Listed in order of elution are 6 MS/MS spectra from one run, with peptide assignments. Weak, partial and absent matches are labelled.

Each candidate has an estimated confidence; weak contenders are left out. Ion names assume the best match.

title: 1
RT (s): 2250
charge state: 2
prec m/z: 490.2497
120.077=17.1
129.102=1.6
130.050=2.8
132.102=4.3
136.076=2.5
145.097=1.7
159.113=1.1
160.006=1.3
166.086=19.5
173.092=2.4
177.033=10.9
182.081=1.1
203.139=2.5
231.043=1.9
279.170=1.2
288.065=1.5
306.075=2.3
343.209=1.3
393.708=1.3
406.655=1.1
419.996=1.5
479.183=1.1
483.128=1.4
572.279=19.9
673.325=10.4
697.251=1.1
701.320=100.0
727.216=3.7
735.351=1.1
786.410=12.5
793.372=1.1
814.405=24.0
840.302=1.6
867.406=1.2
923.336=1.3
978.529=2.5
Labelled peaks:
- 166.086: y_1
- 279.170: y_2
- 343.209: b_3
- 572.279: b_6
- 701.320: b_7
- 814.405: b_8
- 159.113: a_2
- 673.325: a_7
- 786.410: a_8
Best match: SVRGGDEIF
Match probability: 0.95
Could also be: none in contention
Molecular formula: C42H66N12O15
Mass error: +7.9 ppm
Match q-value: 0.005
From protein: Proto-oncogene c-Rel (REL, Q04864)
Precursor neutral mass: 978.485 Da
Order not fixed by the main ion series: S1-R3, G4-D6

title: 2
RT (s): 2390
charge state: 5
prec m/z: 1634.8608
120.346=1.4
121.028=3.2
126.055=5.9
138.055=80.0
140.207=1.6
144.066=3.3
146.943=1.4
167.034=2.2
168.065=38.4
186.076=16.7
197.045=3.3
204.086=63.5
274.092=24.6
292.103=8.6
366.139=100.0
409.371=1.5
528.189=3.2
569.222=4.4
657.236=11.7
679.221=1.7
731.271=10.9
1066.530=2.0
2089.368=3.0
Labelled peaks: nothing assigned
Best match: none found
Precursor neutral mass: 8169.268 Da

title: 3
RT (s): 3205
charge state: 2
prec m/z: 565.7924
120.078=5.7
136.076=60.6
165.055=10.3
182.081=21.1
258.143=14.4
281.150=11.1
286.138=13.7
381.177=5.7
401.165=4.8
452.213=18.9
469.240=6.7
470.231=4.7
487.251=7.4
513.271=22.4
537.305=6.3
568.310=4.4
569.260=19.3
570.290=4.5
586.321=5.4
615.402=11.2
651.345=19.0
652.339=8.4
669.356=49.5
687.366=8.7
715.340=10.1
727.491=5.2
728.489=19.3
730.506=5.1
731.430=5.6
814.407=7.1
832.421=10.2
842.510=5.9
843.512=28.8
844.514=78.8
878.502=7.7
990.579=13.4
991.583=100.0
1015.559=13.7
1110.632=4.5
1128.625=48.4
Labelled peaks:
- 182.081: y_1
- 281.150: y_2
- 487.251: b_5
- 586.321: b_6
- 687.366: b_7
- 469.240: b_5-H2O
- 568.310: b_6-H2O
- 669.356: b_7-H2O
- 832.421: b_8-H2O
- 136.076: immonium Y
Best match: QASTVVTYVY
Match probability: 0.98
Could also be: none in contention
Molecular formula: C52H79N11O17
Mass error: +4.2 ppm
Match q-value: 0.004
From protein: Vacuolar protein sorting-associated protein 29 (VPS29, Q9UBQ0)
Precursor neutral mass: 1129.570 Da
Order not fixed by the main ion series: Q1-V5

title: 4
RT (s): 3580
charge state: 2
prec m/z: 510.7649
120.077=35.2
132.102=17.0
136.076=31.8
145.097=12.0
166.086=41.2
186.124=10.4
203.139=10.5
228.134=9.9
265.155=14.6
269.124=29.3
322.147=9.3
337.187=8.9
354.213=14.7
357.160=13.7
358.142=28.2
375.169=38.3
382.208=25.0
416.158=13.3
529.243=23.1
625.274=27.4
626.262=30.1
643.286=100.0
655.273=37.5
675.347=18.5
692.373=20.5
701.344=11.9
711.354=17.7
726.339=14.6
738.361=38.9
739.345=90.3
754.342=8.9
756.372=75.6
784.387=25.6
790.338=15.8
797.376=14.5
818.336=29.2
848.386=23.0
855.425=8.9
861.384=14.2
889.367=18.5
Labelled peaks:
- 166.086: y_1
- 265.155: y_2
- 228.134: b_2
- 375.169: b_3
- 529.243: b_5
- 643.286: b_6
- 756.372: b_7
- 357.160: b_3-H2O
- 358.142: b_3-NH3
- 625.274: b_6-H2O
- 626.262: b_6-NH3
- 692.373: b_7-CH4SO
- 738.361: b_7-H2O
- 739.345: b_7-NH3
- 269.124: internal PGN
- 382.208: internal PGNI
- 416.158: internal M(+15.99)PGN
Best match: QVM(+15.99)PGNIVF
Match probability: 0.99
Could also be: none in contention
Molecular formula: C46H73N11O13S
Mass error: +4.2 ppm
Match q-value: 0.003
From protein: Neutrophil cytosol factor 2 (NCF2, P19878)
Precursor neutral mass: 1019.515 Da
Order not fixed by the main ion series: Q1-V2, P4-G5

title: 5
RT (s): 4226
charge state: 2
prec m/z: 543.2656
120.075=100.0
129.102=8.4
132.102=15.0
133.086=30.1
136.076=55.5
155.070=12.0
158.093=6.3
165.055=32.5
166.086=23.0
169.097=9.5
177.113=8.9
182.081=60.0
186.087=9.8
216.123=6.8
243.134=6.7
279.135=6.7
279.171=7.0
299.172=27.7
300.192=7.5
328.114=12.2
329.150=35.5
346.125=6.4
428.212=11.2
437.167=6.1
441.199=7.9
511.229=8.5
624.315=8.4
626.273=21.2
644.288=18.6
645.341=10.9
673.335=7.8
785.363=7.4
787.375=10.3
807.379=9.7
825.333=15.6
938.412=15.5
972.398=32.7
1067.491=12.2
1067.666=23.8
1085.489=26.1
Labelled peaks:
- 182.081: y_1
- 329.150: y_2
- 186.087: b_2
- 299.172: b_3
- 428.212: b_4
- 644.288: b_6
- 626.273: b_6-H2O
- 158.093: a_2
- 328.114: internal EDT-H2O
- 346.125: internal EDT
- 136.076: immonium Y
Best match: NAIEDTIFY
Match probability: 0.98
Could also be: none in contention
Molecular formula: C50H72N10O17
Mass error: +8.2 ppm
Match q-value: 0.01
From protein: Tumor susceptibility gene 101 protein (TSG101, Q99816)
Precursor neutral mass: 1084.517 Da
Order not fixed by the main ion series: N1-A2, D5-T6

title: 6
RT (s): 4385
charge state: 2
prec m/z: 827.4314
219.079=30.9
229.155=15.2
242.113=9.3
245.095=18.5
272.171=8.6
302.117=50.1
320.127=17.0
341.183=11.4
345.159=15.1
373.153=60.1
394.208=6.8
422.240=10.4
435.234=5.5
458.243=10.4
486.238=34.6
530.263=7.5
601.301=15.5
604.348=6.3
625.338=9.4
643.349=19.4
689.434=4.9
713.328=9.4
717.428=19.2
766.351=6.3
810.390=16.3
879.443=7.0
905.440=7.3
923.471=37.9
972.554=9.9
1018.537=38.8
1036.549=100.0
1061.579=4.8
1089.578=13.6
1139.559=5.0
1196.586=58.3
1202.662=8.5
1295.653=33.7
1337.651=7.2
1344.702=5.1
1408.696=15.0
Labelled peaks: nothing assigned
Best match: unidentified
Precursor neutral mass: 1652.848 Da

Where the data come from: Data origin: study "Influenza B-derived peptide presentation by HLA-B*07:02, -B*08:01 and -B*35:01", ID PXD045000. organism=Homo sapiens. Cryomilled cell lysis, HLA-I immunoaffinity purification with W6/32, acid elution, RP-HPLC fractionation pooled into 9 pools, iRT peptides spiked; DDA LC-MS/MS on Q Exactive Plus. Sample details: strain: C1R.B*35:01; material: B-lymphoblastoid cells; genotype: transfected with HLA-B*35:01; treatment: uninfected; extract: HLA class I peptides immunopurified with W6/32 antibody; fraction: pool 7. No protease step here; the peptides were measured undigested.